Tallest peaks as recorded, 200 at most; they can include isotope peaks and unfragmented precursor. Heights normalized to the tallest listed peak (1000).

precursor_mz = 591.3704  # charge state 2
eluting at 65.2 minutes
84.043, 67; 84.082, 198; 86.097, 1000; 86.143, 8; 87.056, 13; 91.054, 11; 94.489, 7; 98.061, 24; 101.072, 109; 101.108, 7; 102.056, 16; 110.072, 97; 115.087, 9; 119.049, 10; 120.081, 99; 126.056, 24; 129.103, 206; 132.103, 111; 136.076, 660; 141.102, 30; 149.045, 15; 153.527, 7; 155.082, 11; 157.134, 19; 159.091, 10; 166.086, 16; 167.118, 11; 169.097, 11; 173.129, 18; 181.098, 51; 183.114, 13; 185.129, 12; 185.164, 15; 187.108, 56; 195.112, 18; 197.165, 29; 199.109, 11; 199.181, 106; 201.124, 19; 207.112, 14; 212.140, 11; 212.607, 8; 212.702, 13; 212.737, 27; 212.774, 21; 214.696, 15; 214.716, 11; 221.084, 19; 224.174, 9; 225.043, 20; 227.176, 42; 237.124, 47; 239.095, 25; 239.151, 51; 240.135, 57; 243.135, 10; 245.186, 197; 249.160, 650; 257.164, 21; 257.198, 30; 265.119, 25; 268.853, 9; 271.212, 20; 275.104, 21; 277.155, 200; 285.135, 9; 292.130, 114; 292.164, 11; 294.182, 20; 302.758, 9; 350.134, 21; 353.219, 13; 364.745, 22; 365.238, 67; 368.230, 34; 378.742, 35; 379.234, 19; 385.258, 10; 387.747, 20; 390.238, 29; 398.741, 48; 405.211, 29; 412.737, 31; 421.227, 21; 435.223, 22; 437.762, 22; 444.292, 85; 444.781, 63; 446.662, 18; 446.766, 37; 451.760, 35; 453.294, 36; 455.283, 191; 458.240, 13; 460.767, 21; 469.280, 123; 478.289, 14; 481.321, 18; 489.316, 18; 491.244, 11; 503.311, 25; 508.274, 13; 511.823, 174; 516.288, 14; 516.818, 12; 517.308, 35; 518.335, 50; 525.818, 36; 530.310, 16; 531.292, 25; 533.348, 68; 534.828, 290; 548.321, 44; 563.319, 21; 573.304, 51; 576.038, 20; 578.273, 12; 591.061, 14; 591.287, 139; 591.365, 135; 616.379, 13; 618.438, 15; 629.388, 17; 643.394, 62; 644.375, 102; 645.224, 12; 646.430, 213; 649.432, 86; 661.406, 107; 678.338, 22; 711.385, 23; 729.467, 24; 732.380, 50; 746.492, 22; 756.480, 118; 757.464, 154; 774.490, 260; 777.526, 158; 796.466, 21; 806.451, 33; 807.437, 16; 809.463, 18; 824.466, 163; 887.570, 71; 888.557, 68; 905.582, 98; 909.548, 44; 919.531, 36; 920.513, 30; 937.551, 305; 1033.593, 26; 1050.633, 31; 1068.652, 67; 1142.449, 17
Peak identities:
y1 +L 132.103
y2 +L 245.186
y5 +KYL 649.432
y6 +K 777.526
y7 +Q 905.582
y7(2+) 453.294
y8 +Y 1068.652
y8(2+) 534.828
b2 +IY 277.155
b3 +Q 405.211
b5 +KK 661.406
b6 +Y 824.466
b6(2+) 412.737
b7 +L 937.551
b7(2+) 469.280
b8 +L 1050.633
b8(2+) 525.818
y2-H2O 227.176
y7-NH3 888.557
y7-NH3(2+) 444.781
b4-NH3 516.288
b5-H2O 643.394
b5-NH3 644.375
b6-H2O 806.451
b6-NH3 807.437
b7-H2O 919.531
b7-NH3(2+) 460.767
b8-H2O(2+) 516.818
b8-NH3(2+) 517.308
a2 249.160
parent(2+) 591.365
KK internal 257.198
YQ internal 292.130
KY internal 292.164
QKK internal 385.258
YLL internal 390.238
KYLL internal 518.335
KKYL internal 533.348
YQKK internal 548.321
K-NH3 immonium 84.082
L/I immonium 86.097
Q immonium 101.072
K immonium 101.108
Y immonium 136.076
Peptide call: IYQKKYLLL
Match confidence: very high, 99%
PTMs: none
Elemental formula: C59H96N12O13
Calculated monoisotopic mass: 1180.7220 Da
Mass error: +3.6 ppm
Bond coverage: 8 of 8
Neutral mass: 1180.726 Da
Residues the ladder does not order: none

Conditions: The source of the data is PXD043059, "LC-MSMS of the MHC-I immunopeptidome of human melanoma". Source species: Homo sapiens. Conditions of this sample: extract: MHC class I immunoprecipitated peptides. Undigested sample; no protease applied. Mass spectrometer: orbitrap.